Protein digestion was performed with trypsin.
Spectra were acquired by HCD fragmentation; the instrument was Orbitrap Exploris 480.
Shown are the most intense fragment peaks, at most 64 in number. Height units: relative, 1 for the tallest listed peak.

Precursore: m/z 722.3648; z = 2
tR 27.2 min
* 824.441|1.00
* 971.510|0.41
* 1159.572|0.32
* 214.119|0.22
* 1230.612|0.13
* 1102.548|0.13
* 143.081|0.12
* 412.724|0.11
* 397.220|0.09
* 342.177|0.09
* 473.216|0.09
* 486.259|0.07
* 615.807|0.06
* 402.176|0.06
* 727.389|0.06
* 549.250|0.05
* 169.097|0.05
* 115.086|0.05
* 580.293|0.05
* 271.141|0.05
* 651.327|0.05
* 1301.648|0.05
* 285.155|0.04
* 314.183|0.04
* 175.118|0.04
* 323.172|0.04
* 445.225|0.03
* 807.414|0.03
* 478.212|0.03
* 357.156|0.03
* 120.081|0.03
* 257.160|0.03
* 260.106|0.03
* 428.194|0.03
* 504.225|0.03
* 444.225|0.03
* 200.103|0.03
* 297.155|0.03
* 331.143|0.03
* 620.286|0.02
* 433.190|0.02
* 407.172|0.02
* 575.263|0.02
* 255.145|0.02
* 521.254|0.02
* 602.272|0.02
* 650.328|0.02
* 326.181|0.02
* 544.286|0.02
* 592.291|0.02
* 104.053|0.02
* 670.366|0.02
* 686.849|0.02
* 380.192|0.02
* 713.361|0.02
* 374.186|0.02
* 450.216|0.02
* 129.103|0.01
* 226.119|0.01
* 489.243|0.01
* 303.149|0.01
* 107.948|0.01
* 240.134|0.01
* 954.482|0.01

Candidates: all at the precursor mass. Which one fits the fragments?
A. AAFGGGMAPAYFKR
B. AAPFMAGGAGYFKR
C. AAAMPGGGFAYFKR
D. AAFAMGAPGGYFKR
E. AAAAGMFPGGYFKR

E
Per candidate, the matched b and y ions number 5 for A, 7 for B, 8 for C, 11 for D and 21 for E.

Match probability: 99%
Peak identities:
824.441: y(7)
971.510: y(8)
1159.572: y(10)
214.119: b(3)
1230.612: y(11)
1102.548: y(9)
143.081: b(2)
412.724: y(7)²⁺
342.177: b(5)
473.216: b(6)
486.259: y(8)²⁺
615.807: y(11)²⁺
727.389: y(6)
115.086: a(2)
580.293: y(10)²⁺
271.141: AAAG internal
651.327: y(12)²⁺
1301.648: y(12)
285.155: b(4)
314.183: a(5)
175.118: y(1)
445.225: a(6)
807.414: y(7)-NH3
120.081: Imm-F
257.160: a(4)
260.106: AGM internal
200.103: AAG internal
331.143: AAGM internal
620.286: b(7)
433.190: GMFP internal
407.172: AGMF internal
602.272: b(7)-H2O
650.328: PGGYFK internal
592.291: a(7)
104.053: Imm-M
670.366: y(5)
686.849: y(13)²⁺
713.361: p-H2O²⁺
954.482: y(8)-NH3